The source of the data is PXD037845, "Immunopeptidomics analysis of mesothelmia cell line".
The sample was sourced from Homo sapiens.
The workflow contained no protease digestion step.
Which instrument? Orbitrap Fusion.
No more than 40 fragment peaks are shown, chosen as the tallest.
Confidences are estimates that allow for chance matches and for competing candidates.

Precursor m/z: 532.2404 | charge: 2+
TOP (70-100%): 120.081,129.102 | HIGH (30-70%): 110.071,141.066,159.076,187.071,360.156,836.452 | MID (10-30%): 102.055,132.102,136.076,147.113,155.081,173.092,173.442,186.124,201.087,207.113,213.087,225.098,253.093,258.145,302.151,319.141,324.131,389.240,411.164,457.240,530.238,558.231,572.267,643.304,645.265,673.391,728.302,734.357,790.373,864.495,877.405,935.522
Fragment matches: [(132.10, "y1+ +I"), (457.24, "y4+ +HST"), (572.27, "y5+ +D"), (643.30, "y6+ +A"), (790.37, "y7+ +F"), (877.41, "y8+ +S"), (187.07, "b2+ +GE"), (159.08, "a2+"), (324.13, "int ADH"), (411.16, "int ADHS"), (102.06, "Imm-E"), (110.07, "Imm-H"), (120.08, "Imm-F")]
What it could be:
#1 GESFADHSTI - almost certain
Modified residues: none | Chemical formula: C45H66N12O18 | Theoretical neutral mass: 1062.4618 Da | Precursor error: +4.2 ppm | Intensity explained: 36% | Bonds covered: 6 of 9 | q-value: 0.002 | Taxon: Homo sapiens | Residues whose order the peaks leave open: G1-E2, H7-T9
Looks chimeric with: KVYNGILEK (2+), giving y1+ 147.11, y3+ 389.24, y6+ 673.39, y7+ 836.45, y8+ 935.52